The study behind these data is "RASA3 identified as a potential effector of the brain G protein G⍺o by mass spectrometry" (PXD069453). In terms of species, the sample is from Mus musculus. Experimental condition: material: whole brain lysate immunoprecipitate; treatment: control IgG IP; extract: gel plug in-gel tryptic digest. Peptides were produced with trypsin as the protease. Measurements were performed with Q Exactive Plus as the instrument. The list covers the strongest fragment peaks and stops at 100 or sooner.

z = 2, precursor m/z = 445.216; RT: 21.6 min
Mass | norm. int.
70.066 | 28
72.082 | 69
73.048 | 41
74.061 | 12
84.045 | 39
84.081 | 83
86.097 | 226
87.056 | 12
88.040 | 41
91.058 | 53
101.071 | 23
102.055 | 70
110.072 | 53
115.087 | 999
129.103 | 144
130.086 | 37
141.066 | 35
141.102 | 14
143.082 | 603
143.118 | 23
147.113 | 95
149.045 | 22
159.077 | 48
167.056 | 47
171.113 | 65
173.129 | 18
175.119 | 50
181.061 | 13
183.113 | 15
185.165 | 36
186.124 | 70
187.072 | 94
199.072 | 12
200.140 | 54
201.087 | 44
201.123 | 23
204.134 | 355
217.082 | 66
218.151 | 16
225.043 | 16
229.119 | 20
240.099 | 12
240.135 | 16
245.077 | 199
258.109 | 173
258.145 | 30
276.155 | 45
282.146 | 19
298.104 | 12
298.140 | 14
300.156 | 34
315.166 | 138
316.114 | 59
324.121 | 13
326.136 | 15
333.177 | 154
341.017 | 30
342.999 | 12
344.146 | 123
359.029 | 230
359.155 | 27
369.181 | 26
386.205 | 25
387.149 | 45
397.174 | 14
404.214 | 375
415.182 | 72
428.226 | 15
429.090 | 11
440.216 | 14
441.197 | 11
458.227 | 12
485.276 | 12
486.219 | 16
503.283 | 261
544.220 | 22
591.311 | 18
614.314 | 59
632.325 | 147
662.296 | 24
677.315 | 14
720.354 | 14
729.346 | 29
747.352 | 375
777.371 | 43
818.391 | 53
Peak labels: {"147.113": "y_1 +K", "204.134": "y_2 +G", "333.177": "y_3 +E", "404.214": "y_4 +A", "503.283": "y_5 +V", "632.325": "y_6 +E", "747.352": "y_7 +D", "818.391": "y_8 +A", "143.082": "b_2 +AA", "258.109": "b_3 +D", "387.149": "b_4 +E", "486.219": "b_5 +V", "129.103": "y_1-H2O", "130.086": "y_1-NH3", "186.124": "y_2-H2O", "315.166": "y_3-H2O", "386.205": "y_4-H2O", "485.276": "y_5-H2O", "614.314": "y_6-H2O", "729.346": "y_7-H2O", "240.099": "b_3-H2O", "115.087": "a_2", "359.155": "a_4", "458.227": "a_5", "143.118": "int VA-CO", "159.077": "int AD-CO", "171.113": "int VA", "187.072": "int AD", "201.087": "int AE", "201.123": "int EV-CO", "217.082": "int DE-CO", "229.119": "int EV", "245.077": "int DE", "282.146": "int EVA-H2O", "298.104": "int ADE-H2O", "300.156": "int EVA", "316.114": "int ADE", "326.136": "int DEV-H2O", "344.146": "int DEV", "415.182": "int ADEV", "72.082": "V immonium", "84.045": "E-H2O immonium", "84.081": "K-NH3 immonium", "88.040": "D immonium", "102.055": "E immonium"}
Top candidate: AADEVAEGK
Conf.: 0.99
Mods: none
Matched intensity: 79%
Bonds covered: 8 of 8
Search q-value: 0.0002
Protein: Fumarate hydratase, mitochondrial (Fh, P97807)
Protein positions: 120-128
Species: Mus musculus
Order not shown by the fragments: none